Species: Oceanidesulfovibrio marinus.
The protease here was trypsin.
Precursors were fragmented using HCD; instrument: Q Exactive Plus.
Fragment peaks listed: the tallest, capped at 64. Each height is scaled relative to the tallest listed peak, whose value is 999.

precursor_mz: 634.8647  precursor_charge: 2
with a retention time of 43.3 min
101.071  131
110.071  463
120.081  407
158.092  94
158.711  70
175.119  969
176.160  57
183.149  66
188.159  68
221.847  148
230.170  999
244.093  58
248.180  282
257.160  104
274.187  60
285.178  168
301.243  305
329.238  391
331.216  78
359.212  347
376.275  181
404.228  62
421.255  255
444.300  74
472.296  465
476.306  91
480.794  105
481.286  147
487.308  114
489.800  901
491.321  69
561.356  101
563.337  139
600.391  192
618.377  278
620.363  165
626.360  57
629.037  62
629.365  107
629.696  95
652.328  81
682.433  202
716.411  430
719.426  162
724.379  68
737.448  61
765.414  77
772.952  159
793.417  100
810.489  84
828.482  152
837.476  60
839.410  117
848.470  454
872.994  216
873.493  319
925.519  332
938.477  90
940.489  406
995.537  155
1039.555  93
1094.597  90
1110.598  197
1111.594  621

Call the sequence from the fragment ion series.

Precursor m/z 634.8647, charge 2+, neutral mass 1267.715 Da.

We read the y series from the C-terminus, starting from water plus a proton (19.018):
y1 175.119: +156.101 = R
y2 274.187: +99.068 = V
y3 421.255: +147.068 = F
y? 793.417: +372.162 = a mass that would fit W + W
y? 940.489: +147.072 = F
From the end of the y ladder to the whole peptide (MH+): 328.23 = V with the terminal +229.16

b-ion series, N-terminus onward, starting at 1.007 (a proton):
b1 329.238: +328.231 = V with the terminal +229.16
b2 476.306: +147.068 = F
b3 563.337: +87.031 = S
b4 620.363: +57.026 = G
b5 719.426: +99.063 = V
b6 848.470: +129.044 = E
b7 995.537: +147.067 = F
b8 1094.597: +99.060 = V
From the last b ion up to MH+ less water: 156.11 = R

Peptide: [TMT6plex]-VFSGVEFVR | calculated mass: 1267.713 Da.

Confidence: almost certain, 99%
Matched peaks: 120.08: imm. F, 158.09: y1-NH3, 175.12: y1, 230.17: cleaved tag, 257.16: y2-NH3, 274.19: y2, 301.24: a1, 329.24: b1, 404.23: y3-NH3, 421.26: y3, 476.31: b2, 563.34: b3, 620.36: b4, 719.43: b5, 793.42: y7, 848.47: b6, 940.49: y8, 995.54: b7, 1094.60: b8